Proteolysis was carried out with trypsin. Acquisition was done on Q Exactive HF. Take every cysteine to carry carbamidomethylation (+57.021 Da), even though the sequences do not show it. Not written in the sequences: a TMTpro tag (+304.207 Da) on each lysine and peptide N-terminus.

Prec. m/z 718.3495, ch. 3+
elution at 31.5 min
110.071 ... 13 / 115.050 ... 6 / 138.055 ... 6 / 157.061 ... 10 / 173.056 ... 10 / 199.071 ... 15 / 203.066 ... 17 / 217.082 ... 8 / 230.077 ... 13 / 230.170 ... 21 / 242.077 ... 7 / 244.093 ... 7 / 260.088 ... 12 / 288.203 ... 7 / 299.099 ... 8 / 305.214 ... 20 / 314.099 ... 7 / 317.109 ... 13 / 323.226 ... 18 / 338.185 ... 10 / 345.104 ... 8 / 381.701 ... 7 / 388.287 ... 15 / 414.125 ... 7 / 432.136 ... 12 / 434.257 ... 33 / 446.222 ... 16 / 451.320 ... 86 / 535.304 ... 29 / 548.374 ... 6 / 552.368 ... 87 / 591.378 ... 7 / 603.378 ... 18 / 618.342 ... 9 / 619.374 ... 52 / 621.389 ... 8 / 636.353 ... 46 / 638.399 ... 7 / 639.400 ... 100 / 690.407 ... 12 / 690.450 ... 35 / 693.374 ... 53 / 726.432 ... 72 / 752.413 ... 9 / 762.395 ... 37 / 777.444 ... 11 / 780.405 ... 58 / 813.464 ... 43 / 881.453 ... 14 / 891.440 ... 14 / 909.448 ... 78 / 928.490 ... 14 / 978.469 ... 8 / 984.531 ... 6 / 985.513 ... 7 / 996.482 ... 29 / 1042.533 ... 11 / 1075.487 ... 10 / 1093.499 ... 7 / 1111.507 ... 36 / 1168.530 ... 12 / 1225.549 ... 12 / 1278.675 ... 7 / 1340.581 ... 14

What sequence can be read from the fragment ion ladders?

The precursor ion at m/z 718.3495 carries charge 3+, so its neutral mass is 2152.027 Da.

From a start of water plus a proton (19.018), the y ions read from the C-terminal end:
y1 451.320: +432.302 = K(+304.21)
y2 552.368: +101.048 = T
y3 639.400: +87.032 = S
y4 726.432: +87.032 = S
y5 813.464: +87.032 = S
y6 928.490: +115.026 = D
y7 985.513: +57.023 = G
y8 1042.533: +57.020 = G
Step from the final y ion to the whole peptide (MH+): 1110.50 = an unassigned stretch

Starting from a proton (1.007), the b series reads from the N-terminus:
b1 434.257: +433.250 = E with the terminal +304.21
b2 535.304: +101.047 = T
b3 636.353: +101.049 = T
b4 693.374: +57.021 = G
b5 780.405: +87.031 = S
b6 909.448: +129.043 = E
b7 996.482: +87.034 = S
b8 1111.507: +115.025 = D
b9 1168.530: +57.023 = G
b10 1225.549: +57.019 = G
b11 1340.581: +115.032 = D

Calculated mass 2152.026 Da; matched peptide ETTGSESDGGDSSSTK.

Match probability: 0.99
Fragment ions: int GG = 115.050 | int DG = 173.056 | int SE-H2O = 199.071 | int SD = 203.066 | int SE = 217.082 | int DGG = 230.077 | int SDG-H2O = 242.077 | int SDG = 260.088 | intact tag = 305.214 | int SDGG = 317.109 | int DGGD = 345.104 | b1 = 434.257 | y1 = 451.320 | b2 = 535.304 | y2 = 552.368 | b3-H2O = 618.342 | y3-H2O = 621.389 | b3 = 636.353 | y3 = 639.400 | b4 = 693.374 | y4 = 726.432 | a5 = 752.413 | b5-H2O = 762.395 | b5 = 780.405 | y5 = 813.464 | a6 = 881.453 | b6-H2O = 891.440 | b6 = 909.448 | y6 = 928.490 | b7-H2O = 978.469 | y7 = 985.513 | b7 = 996.482 | y8 = 1042.533 | b8-H2O = 1093.499 | b8 = 1111.507 | b9 = 1168.530 | b10 = 1225.549 | b11 = 1340.581